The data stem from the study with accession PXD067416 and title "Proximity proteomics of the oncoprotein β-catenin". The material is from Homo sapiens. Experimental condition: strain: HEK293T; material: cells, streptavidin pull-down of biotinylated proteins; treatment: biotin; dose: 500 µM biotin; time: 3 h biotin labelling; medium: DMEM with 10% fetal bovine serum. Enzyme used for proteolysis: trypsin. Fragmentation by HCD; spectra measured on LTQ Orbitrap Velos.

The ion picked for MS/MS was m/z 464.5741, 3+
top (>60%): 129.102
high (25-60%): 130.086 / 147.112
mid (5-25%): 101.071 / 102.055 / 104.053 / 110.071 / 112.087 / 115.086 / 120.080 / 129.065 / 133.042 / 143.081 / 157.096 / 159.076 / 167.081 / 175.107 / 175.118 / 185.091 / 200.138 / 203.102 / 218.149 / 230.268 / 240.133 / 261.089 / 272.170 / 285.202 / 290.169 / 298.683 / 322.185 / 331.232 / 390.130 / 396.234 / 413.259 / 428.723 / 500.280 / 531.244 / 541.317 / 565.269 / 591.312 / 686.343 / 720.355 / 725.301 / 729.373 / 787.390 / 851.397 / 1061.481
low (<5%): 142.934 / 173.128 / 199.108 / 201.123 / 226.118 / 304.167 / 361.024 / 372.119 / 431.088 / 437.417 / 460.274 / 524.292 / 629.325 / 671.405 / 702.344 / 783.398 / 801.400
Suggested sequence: RKQQMEMEIAK [0.99]
PTMs: none
Mass error: -4.0 ppm
Share of listed intensity explained: 58%
Cleavages seen: 9 of 10
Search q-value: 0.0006
Precursor neutral mass: 1390.700 Da
Order not fixed by the main ion series: R1-K2
Assignments: immonium Q (101.071) | immonium E (102.055) | immonium M (104.053) | immonium R-NH3 (112.087) | y1-H2O (129.102) | y1-NH3 (130.086) | y1 (147.112) | y2-H2O (200.138) | y2-NH3 (201.123) | y2 (218.149) | b2 (285.202) | y3 (331.232) | internal EME-H2O (372.119) | internal EME (390.130) | b3-NH3 (396.234) | b3 (413.259) | y4 (460.274) | b4-NH3 (524.292) | b8^2 (531.244) | b4 (541.317) | y5 (591.312) | y6-H2O (702.344) | y6 (720.355) | b6 (801.400) | y7 (851.397) | b8 (1061.481)